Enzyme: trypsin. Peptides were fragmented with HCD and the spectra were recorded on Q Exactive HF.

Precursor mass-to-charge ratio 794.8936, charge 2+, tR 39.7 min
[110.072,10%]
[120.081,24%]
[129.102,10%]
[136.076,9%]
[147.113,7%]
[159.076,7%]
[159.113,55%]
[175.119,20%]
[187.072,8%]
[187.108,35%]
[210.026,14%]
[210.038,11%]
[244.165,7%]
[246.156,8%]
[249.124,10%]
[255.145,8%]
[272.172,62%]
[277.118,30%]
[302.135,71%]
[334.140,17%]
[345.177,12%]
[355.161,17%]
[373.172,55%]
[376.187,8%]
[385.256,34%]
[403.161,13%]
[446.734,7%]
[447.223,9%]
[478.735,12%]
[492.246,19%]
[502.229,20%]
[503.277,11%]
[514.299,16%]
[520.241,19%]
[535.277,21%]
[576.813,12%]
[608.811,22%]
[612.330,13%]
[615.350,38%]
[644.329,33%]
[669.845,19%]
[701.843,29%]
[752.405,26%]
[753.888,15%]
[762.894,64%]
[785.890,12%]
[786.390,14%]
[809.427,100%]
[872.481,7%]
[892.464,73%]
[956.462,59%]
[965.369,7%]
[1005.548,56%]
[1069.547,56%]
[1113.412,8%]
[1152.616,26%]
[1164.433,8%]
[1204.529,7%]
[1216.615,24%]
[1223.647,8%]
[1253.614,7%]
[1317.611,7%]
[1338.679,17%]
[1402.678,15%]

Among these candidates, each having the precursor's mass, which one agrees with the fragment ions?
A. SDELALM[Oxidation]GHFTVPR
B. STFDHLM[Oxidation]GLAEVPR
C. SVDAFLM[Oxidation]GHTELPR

Result: C, SVDAFLM[Oxidation]GHTELPR.

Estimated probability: 0.99
Peak identities:
* 110.072 = immonium H
* 120.081 = immonium F
* 159.076 = internal DA-CO
* 159.113 = a2
* 175.119 = y1
* 187.072 = internal DA
* 187.108 = b2
* 255.145 = y2-NH3
* 272.172 = y2
* 302.135 = b3
* 334.140 = internal DAF
* 345.177 = a4
* 355.161 = b4-H2O
* 373.172 = b4
* 385.256 = y3
* 446.734 = y8-CH4SO 2+
* 447.223 = internal DAFL
* 478.735 = y8 2+
* 492.246 = a5
* 502.229 = b5-H2O
* 503.277 = y9-CH4SO 2+
* 514.299 = y4
* 520.241 = b5
* 535.277 = y9 2+
* 576.813 = y10-CH4SO 2+
* 608.811 = y10 2+
* 612.330 = y11-CH4SO 2+
* 615.350 = y5
* 644.329 = y11 2+
* 669.845 = y12-CH4SO 2+
* 701.843 = y12 2+
* 752.405 = y6
* 762.894 = prec-CH4SO 2+
* 785.890 = prec-H2O 2+
* 786.390 = prec-H2O 2+ isotope
* 809.427 = y7
* 892.464 = y8-CH4SO
* 956.462 = y8
* 1005.548 = y9-CH4SO
* 1069.547 = y9
* 1152.616 = y10-CH4SO
* 1204.529 = b11
* 1216.615 = y10
* 1223.647 = y11-CH4SO
* 1253.614 = b12-CH4SO
* 1317.611 = b12
* 1338.679 = y12-CH4SO
* 1402.678 = y12